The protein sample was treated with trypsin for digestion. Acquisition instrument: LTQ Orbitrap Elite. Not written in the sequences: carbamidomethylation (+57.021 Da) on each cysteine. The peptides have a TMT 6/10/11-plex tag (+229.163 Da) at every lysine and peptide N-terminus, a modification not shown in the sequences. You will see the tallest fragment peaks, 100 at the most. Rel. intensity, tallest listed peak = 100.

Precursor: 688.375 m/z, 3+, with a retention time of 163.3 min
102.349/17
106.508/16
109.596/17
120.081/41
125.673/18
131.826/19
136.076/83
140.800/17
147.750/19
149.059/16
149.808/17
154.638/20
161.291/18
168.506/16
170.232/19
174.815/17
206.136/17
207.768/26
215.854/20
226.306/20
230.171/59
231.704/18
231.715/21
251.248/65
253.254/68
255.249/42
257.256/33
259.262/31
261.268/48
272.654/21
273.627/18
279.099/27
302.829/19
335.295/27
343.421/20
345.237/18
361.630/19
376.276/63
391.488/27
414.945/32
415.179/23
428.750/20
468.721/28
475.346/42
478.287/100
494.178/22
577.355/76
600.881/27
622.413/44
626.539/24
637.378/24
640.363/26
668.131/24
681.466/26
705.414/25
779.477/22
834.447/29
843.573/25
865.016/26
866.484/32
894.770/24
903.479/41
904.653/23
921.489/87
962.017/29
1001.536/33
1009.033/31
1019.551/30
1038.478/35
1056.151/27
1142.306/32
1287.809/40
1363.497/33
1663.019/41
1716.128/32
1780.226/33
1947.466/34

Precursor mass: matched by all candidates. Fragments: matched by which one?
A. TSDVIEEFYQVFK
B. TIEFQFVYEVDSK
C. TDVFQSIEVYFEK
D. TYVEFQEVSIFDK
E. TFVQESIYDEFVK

Answer: E (TFVQESIYDEFVK). Totals of matched b and y ions: 2 for A, 1 for B, 1 for C, 1 for D and 8 for E.

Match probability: 99%
Fragment assignments: 478.287: b2, 921.489: b6, 136.076: imm(Y), 577.355: b3, 376.276: y1, 230.171: intact tag, 622.413: y3, 475.346: y2, 120.081: imm(F), 903.479: b6-H2O, 866.484: y5, 705.414: b4